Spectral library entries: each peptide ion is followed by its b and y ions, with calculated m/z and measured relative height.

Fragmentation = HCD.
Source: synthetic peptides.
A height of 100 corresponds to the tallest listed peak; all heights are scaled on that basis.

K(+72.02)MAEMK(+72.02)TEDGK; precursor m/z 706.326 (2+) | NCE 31
147.11,22% y1+
204.13,35% y2+
319.16,17% y3+
332.16,47% b2+
403.20,48% b3+
440.71,1% y7++
448.20,27% y4+
505.23,4% y8++
532.24,22% b4+
549.25,40% y5+
633.27,7% b10++
749.37,18% y6+
863.40,3% b6+
880.41,31% y7+
1009.45,19% y8+
1080.49,100% y9+
1211.53,29% y10+

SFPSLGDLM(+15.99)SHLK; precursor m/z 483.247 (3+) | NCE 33
147.11,71% y1+
235.11,65% b2+
260.20,24% y2+
397.26,27% y3+
458.73,18% y8++
484.29,31% y4+
515.27,13% y9++
607.32,14% y11++
631.32,20% y5+
859.43,14% y7+
916.46,100% y8+
1029.54,26% y9+
1116.57,42% y10+

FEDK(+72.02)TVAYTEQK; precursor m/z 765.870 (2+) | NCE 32
147.11,17% y1+
275.17,34% y2+
277.12,61% b2+
370.18,1% y6++
392.15,30% b3+
404.21,16% y3+
419.72,1% y7++
432.21,1% b7++
505.26,59% y4+
564.27,6% b9++
570.30,3% y9++
592.26,14% b4+
627.81,1% y10++
668.33,57% y5+
692.34,2% y11++
693.31,8% b5+
739.36,100% y6+
792.38,4% b6+
838.43,61% y7+
863.41,2% b7+
939.48,76% y8+
1026.48,1% b8+
1139.59,15% y9+
1254.62,41% y10+
1383.66,4% y11+

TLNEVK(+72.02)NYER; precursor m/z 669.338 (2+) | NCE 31
175.12,100% y1+
215.14,45% b2+
304.16,14% y2+
329.18,33% b3+
391.20,3% y5++
436.23,4% b7++
458.22,18% b4+
467.22,15% y3+
581.27,42% y4+
582.28,19% b9++
618.81,4% y9++
757.41,4% b6+
781.38,69% y5+
880.45,41% y6+
1009.49,37% y7+
1123.54,69% y8+

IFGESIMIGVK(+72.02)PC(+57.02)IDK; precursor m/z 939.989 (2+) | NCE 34
147.11,81% y1+
261.16,100% b2+
262.14,52% y2+
318.18,77% b3+
375.22,42% y3+
534.26,28% b5+
647.34,21% b6+

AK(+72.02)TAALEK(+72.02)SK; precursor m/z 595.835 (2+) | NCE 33
147.11,37% y1+
234.14,7% y2+
258.14,6% b5++
272.16,51% b2+
373.21,18% b3+
434.26,19% y3+
444.25,3% b4+
479.27,2% b8++
515.28,3% b5+
560.32,5% y9++
563.30,21% y4+
676.39,17% y5+
747.42,29% y6+
757.41,9% b7+
818.46,44% y7+
919.51,100% y8+

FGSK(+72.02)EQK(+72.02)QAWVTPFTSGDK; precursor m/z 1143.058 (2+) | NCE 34
147.11,31% y1+
319.16,12% y3+
406.19,23% y4+
507.24,27% y5+
621.29,8% b5+
751.36,100% y7+
852.41,46% y8+
949.46,9% b7+
951.48,24% y9+
1137.56,23% y10+
1208.59,28% y11+